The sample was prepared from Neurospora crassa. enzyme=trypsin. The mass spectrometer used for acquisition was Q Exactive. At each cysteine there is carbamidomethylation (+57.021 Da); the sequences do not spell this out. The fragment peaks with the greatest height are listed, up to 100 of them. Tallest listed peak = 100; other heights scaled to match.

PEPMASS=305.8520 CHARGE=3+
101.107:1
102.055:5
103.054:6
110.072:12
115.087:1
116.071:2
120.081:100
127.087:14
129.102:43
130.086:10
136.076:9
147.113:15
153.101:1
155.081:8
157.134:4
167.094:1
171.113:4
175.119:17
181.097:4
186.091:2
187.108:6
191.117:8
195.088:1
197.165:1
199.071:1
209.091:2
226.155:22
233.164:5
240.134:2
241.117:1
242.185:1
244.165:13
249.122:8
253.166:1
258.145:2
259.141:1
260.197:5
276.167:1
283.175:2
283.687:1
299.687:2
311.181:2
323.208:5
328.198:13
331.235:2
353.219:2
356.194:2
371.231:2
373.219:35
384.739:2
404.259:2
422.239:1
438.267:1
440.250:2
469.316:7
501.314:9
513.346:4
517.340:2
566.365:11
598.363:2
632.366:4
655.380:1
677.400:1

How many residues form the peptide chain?
Residue count: 8.

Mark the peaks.
- immonium F, 120.081
- y3, 373.219
- PK internal, 226.155
- y1, 175.119
- GP-CO internal, 127.087
- y6++, 328.198
- y4, 501.314
- GP internal, 155.081
- a2, 233.164
- PKP internal, 323.208
- LG internal, 171.113
- y5++, 299.687
- y5, 598.363
- y7++, 384.739
- y3-NH3, 356.194
- GPK internal, 283.175
- immonium K, 101.107
- y2, 276.167
- y2-NH3, 259.141

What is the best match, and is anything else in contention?
FLGPKPTR, 0.99

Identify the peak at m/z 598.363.
The ion observed at m/z 598.363 is y5. It represents the last 5 residues (PKPTR), charge 1+.